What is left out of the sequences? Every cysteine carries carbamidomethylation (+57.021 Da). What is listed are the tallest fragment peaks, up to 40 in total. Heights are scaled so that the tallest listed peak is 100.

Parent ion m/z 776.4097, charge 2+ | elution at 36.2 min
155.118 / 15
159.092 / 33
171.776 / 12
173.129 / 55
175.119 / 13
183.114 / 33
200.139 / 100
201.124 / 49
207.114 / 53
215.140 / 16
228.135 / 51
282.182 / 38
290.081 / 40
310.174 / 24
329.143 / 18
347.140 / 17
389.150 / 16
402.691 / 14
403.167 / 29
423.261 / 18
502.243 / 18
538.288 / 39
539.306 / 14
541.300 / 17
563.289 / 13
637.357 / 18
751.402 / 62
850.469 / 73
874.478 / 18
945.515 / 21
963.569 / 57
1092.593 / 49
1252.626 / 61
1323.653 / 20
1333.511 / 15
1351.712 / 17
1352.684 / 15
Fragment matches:
310.174 y2
423.261 y3
538.288 y4
637.357 y5
751.402 y6
850.469 y7
1092.593 y9
1252.626 y10
201.124 b2
183.114 b2-H2O
282.182 b3-H2O
173.129 a2
290.081 internal CE
329.143 internal NVD
347.140 internal SVC
389.150 internal VCE
403.167 internal CEI
Candidate peptides:
  ISVCEIVNVDIYK: 99%
Modifications: only the fixed ones; Elemental formula: C69H114N16O22S; Theoretical neutral mass: 1550.8014 Da; Matched intensity: 54%; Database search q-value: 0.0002; Precursor neutral mass: 1550.805 Da; Order taken from the database: I1-S2, E5-I6, Y12-K13

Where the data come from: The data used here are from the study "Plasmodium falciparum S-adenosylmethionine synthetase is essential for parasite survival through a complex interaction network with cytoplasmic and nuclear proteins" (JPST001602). Sample details: organism: Plasmodium falciparum; strain: NF54; extract: streptavidin pull-down of biotinylated proteins; method: nanoLC-MS/MS Orbitrap Exploris 480 DDA positive mode. Protease: trypsin. Tandem mass spectra were obtained by HCD.